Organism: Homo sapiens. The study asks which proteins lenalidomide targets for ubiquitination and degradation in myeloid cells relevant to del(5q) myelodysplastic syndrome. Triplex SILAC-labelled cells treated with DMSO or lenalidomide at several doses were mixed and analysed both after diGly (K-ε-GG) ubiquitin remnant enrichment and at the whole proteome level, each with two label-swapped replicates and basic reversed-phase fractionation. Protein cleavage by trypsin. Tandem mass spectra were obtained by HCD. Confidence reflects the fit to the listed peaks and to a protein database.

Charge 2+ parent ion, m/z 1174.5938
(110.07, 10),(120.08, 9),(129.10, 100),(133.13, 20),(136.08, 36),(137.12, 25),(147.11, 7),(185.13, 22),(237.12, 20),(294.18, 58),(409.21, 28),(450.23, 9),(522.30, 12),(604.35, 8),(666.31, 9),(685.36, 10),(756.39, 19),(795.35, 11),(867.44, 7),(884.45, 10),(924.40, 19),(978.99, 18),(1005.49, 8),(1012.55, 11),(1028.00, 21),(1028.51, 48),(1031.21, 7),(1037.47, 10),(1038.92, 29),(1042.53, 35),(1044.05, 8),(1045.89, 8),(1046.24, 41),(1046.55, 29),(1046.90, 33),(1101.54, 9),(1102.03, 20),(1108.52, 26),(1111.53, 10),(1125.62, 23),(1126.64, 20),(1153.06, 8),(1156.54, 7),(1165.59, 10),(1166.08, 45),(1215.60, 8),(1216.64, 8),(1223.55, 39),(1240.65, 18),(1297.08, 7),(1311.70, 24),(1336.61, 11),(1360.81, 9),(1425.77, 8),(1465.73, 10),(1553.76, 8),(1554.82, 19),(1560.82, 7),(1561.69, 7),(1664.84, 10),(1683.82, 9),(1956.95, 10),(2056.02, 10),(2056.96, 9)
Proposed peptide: TYKGSEEELADIKQAYLDFK [very strong]
Mods: none | Formula: C106H162N24O36 | Calculated monoisotopic mass: 2347.1584 Da | Mass error: +6.3 ppm | Share of listed intensity explained: 62% | Backbone bonds with an ion: 16 of 19 | From protein: DnaJ homolog subfamily C member 9 (DNAJC9, Q8WXX5) | Protein positions: 119-138 | Measured neutral mass: 2347.173 Da | Stretches of unproven order: T1-Y2, K3-G4, S5-E6
Marked peaks: y1+ = 147.11, y2+ = 294.18, y3+ = 409.21, y4+ = 522.30, y5+ = 685.36, y6+ = 756.39, y7+ = 884.45, y8+ = 1012.55, y9+ = 1125.62, y10+ = 1240.65, y11+ = 1311.70, y18++ = 1042.53, b4+ = 450.23, b6+ = 666.31, b7+ = 795.35, b8+ = 924.40, b9+ = 1037.47, b10+ = 1108.52, b11+ = 1223.55, b12+ = 1336.61, b18++ = 1028.00, b19++ = 1101.54, y1-H2O+ = 129.10, y7-NH3+ = 867.44, y14-H2O+ = 1664.84, a2+ = 237.12, p-H2O++ = 1165.59, p-NH3++ = 1166.08, int LA = 185.13, imm F = 120.08, imm Y = 136.08, b18++ isotope = 1028.51